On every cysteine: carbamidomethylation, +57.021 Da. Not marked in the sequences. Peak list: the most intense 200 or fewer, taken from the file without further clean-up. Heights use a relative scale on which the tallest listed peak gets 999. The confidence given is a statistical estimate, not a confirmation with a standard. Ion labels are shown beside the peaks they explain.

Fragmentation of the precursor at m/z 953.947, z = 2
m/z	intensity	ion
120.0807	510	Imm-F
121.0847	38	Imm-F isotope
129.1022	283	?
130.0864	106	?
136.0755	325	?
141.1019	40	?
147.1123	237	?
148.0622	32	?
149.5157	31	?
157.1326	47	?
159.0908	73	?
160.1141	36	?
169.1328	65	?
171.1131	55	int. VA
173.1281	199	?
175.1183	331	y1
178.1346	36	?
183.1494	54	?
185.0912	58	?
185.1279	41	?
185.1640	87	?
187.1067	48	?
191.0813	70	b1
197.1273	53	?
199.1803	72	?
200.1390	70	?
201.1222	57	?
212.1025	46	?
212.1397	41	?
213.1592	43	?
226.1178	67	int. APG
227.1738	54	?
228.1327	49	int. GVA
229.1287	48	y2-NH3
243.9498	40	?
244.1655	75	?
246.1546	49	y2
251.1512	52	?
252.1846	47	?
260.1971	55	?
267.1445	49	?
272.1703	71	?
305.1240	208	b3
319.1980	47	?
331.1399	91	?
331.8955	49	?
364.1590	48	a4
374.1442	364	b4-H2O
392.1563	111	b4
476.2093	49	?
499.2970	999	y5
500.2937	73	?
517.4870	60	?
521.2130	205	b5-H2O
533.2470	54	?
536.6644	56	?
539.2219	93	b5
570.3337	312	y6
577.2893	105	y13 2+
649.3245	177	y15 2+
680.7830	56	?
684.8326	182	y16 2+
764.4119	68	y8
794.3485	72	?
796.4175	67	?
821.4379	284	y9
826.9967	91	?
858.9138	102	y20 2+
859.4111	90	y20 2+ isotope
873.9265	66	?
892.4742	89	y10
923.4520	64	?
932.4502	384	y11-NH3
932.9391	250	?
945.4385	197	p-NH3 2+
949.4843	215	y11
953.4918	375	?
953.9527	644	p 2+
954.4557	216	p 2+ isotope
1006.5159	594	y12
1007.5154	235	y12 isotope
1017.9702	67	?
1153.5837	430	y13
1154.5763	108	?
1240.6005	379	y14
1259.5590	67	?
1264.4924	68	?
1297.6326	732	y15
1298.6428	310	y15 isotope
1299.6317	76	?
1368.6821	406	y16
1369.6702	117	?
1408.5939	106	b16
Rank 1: (+43.01)-FGGSFAGSFGGAGGHAPGVAR
Reliability: confident, 99%
Chemical formula: C84H119N27O25 | Monoisotopic mass: 1905.8870 Da | Share of listed intensity explained: 67% | Bond coverage: 16 of 20 | Protein: Heterogeneous nuclear ribonucleoprotein M (HNRNPM, P52272) | Position in protein: 630-650 | Species: Homo sapiens | Neutral mass: 1905.879 Da | Residues whose order the peaks leave open: G14-H15, P17-V19

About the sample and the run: This one is from Homo sapiens. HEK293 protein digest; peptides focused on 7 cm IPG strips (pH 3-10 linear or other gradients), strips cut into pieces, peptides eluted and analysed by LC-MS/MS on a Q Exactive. Sample details: run type: fraction series; strain: HEK293; material: cells; dose: 1 mg peptide; fraction: 06. Fragmentation was carried out by HCD.